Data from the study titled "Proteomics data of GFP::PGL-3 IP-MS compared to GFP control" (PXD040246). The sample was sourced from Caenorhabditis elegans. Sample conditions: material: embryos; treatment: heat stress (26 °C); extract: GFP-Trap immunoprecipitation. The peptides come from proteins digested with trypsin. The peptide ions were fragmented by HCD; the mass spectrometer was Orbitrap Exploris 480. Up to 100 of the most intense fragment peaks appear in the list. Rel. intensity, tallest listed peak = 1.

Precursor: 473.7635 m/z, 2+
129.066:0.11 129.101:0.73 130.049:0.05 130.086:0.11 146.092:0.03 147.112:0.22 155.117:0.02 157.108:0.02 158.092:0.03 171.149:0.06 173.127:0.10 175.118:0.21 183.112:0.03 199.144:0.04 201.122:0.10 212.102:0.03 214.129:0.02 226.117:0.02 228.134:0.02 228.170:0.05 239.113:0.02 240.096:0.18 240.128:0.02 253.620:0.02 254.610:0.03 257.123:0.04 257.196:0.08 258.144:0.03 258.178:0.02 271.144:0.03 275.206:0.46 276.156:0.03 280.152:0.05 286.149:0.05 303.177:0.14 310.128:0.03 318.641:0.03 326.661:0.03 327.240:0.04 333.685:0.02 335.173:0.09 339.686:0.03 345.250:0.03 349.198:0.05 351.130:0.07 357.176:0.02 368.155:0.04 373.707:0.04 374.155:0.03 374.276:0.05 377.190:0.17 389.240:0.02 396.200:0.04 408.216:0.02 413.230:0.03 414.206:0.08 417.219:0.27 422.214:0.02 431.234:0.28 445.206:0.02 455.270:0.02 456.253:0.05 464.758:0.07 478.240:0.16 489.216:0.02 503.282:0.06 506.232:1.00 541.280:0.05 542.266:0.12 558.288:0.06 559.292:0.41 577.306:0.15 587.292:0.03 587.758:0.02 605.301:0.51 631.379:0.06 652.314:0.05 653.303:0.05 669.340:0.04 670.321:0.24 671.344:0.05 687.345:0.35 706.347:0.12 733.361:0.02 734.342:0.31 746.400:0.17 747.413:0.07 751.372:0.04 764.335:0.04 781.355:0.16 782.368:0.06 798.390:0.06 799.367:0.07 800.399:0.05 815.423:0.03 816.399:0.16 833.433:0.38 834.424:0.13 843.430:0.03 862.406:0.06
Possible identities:
1) LSDKNLEK (very strong, 99%)
Elemental formula: C40H71N11O15; Calculated mass: 945.5131 Da; Cleavages seen: 7 of 7; Protein's organism: Caenorhabditis elegans; Observed mass: 945.512 Da
Identified fragments:
129.10,y1-H2O
130.09,y1-NH3
147.11,y1
173.13,a2
183.11,b2-H2O
201.12,b2
258.14,y2-H2O
276.16,y2
373.71,y6++
389.24,y3
408.22,y7-H2O++
417.22,y7++
464.76,p-H2O++
503.28,y4
558.29,b5
631.38,y5
746.40,y6
800.40,b7
815.42,y7-H2O
816.40,y7-NH3
833.43,y7